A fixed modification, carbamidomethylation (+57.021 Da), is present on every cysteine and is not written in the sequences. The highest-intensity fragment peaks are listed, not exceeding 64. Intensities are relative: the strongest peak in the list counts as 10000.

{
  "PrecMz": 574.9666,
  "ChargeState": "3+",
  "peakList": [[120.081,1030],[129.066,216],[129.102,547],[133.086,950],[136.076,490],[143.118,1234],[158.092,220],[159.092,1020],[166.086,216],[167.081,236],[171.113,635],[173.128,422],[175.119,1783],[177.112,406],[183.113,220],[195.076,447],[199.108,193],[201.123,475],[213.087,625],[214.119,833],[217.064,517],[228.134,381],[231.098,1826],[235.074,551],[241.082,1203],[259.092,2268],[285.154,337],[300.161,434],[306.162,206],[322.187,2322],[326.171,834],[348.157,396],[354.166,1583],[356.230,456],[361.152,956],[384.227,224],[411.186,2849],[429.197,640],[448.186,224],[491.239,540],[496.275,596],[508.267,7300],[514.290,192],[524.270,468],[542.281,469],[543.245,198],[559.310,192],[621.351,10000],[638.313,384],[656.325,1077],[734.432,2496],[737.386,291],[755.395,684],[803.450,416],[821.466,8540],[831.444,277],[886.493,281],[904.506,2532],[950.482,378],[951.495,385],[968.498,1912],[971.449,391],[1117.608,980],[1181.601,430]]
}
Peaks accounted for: y1 (175.119) | y2 (322.187) | y3 (508.267) | y4 (621.351) | y5 (734.432) | y6 (821.466) | y7 (968.498) | b2 (259.092) | b4 (429.197) | b5 (542.281) | b7 (656.325) | b8 (755.395) | y1-NH3 (158.092) | y3-NH3 (491.239) | y6-H2O (803.450) | y7-CH4SO (904.506) | y7-H2O (950.482) | y10-CH4SO (1117.608) | b2-H2O (241.082) | b3-H2O (354.166) | b4-H2O (411.186) | b5-H2O (524.270) | b7-H2O (638.313) | b8-H2O (737.386) | b10-H2O (971.449) | a2 (231.098) | a5 (514.290) | IG-CO internal (143.118) | IG internal (171.113) | SL-CO internal (173.128) | SL-H2O internal (183.113) | SL internal (201.123) | GGV internal (214.119) | M(ox)S-H2O internal (217.064) | GIG internal (228.134) | M(ox)S internal (235.074) | GIGG internal (285.154) | M(ox)SL internal (348.157) | GGVM(ox) internal (361.152) | imm F (120.081) | imm W (159.092)
Interpretation: EEIGIGGVM(ox)SLLWFR
Match probability: 99%
Mods: oxidation on M9
Molecular formula: C79H123N19O22S
Calculated monoisotopic mass: 1721.8811 Da
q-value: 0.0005
Protein's organism: Sordaria macrospora
Measured neutral mass: 1721.878 Da
Residues the ladder does not order: I3-G4

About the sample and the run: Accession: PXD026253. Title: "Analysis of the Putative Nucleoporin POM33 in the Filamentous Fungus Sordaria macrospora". The sample is from Sordaria macrospora. Sample conditions: material: mycelium; medium: biomalt maize medium (BMM), liquid; time: 3 days growth; extract: anti-TagRFP-T pulldown, in-gel tryptic digest. The digestion used trypsin. These spectra were measured on Q Exactive HF. The peak lists were processed by MaxQuant, which moves fragments of known charge to their 1+ m/z.